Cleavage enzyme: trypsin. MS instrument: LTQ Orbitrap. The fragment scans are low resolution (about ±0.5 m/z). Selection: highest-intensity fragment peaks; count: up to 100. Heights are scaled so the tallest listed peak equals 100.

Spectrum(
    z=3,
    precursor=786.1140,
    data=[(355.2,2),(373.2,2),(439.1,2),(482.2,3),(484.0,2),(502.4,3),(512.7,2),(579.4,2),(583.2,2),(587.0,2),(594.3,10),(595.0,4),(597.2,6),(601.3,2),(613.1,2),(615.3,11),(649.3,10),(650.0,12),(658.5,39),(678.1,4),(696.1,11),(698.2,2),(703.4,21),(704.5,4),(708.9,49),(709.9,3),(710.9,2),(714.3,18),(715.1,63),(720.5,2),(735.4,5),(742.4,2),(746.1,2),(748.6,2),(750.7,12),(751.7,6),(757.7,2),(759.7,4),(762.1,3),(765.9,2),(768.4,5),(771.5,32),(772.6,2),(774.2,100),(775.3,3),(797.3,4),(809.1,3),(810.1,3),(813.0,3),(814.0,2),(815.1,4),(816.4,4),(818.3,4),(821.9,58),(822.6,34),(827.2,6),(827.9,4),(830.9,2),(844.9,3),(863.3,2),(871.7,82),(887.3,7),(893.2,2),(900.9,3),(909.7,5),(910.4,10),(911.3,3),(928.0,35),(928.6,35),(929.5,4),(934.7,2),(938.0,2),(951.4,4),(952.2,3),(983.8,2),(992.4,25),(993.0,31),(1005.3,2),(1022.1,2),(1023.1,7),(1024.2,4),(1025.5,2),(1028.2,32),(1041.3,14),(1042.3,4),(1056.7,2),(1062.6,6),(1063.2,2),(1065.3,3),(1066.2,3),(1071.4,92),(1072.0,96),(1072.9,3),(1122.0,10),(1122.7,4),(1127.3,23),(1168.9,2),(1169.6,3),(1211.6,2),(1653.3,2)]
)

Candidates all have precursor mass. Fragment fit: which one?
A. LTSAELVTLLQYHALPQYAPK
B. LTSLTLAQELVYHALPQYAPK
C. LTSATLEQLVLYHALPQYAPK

A, namely LTSAELVTLLQYHALPQYAPK. Per candidate, the matched b and y ions number 27 for A, 13 for B and 17 for C.

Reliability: 0.99
Interpreted peaks:
- 355.2: b4-H2O
- 373.2: b4
- 594.3: y10^2
- 597.2: b6-H2O
- 615.3: b6
- 649.3: y11-H2O^2
- 650.0: y11-NH3^2
- 658.5: y11^2
- 703.4: y6
- 704.5: y6+i
- 714.3: b7
- 715.1: y12^2
- 735.4: b13^2
- 771.5: y13^2
- 797.3: b8-H2O
- 816.4: y7
- 821.9: y14^2
- 871.7: y15^2
- 910.4: b9-H2O
- 911.3: b9-H2O+i
- 928.0: y16^2
- 993.0: y17^2
- 1028.2: y18^2
- 1072.0: y19^2
- 1122.0: y20^2
- 1169.6: b11